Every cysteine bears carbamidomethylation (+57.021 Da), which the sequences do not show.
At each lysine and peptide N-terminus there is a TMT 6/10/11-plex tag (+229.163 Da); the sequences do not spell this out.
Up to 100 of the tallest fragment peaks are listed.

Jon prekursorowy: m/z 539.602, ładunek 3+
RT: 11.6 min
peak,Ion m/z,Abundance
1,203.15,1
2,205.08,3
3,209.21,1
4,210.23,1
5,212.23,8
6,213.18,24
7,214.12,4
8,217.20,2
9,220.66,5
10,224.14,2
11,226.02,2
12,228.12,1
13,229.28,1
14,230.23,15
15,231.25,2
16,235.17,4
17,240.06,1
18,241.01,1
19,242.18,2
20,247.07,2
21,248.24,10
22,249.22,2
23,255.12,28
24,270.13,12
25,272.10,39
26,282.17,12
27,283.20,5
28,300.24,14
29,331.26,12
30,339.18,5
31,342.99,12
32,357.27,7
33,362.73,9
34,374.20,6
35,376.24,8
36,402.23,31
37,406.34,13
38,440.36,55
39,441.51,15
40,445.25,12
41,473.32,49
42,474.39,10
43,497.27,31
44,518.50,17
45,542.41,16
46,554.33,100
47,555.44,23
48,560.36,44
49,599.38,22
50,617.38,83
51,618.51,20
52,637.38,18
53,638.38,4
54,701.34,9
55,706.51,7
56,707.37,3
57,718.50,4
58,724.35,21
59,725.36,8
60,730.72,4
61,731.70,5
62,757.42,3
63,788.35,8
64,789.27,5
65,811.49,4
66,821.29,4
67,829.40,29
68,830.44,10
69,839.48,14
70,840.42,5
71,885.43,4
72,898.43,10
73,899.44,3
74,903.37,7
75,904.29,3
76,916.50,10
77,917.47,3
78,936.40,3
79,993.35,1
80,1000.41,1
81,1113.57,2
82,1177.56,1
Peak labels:
y2 +PR	272.10
y4 +PA	440.36
y4^2	220.66
y5 +G	497.27
y6 +G	554.33
y7 +M[+15.9949]	701.34
y8 +S	788.35
y9 +D	903.37
b1 +T	331.26
b2 +A	402.23
b3 +A	473.32
b4 +S	560.36
b5 +G	617.38
b7 +PD	829.40
b8 +S	916.50
b11 +M[+15.9949]GG	1177.56
y2-NH3	255.12
y9-H2O	885.43
b4-H2O	542.41
b7-H2O	811.49
b7-H2O^2	406.34
b8-H2O	898.43
a2	374.20
a3	445.25
b5-H2O or y13-H2O^2	599.38
y4 13C	441.51
b3 13C	474.39
y6 13C	555.44
b5 13C	618.51
y8 13C	789.27
b7 13C	830.44
b8-H2O 13C	899.44
y9 13C	904.29
b8 13C	917.47
Call: TAASGPDSM[+15.9949]GGPAPR (almost certain)
PTMs: oxidation on M9
Formula: C63[13C]4H110N19[15N]O24S
Bond coverage: 12 of 14
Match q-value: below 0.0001
Precursor neutral mass: 1615.784 Da

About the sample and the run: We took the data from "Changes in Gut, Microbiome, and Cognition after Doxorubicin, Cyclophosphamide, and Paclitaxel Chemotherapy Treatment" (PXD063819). organism=Mus musculus. Mice were treated with chemotherapy (doxorubicin, cyclophosphamide and paclitaxel) to relate intestinal inflammation, gut microbiome changes and cognitive changes. Proteins were quantified in one TMT multiplex combining treated and control samples, split into basic-pH super-fractions. Enzymatic digestion was performed using trypsin. The instrument was Orbitrap Eclipse. Fragment masses are of low resolution, good to about 0.5 m/z.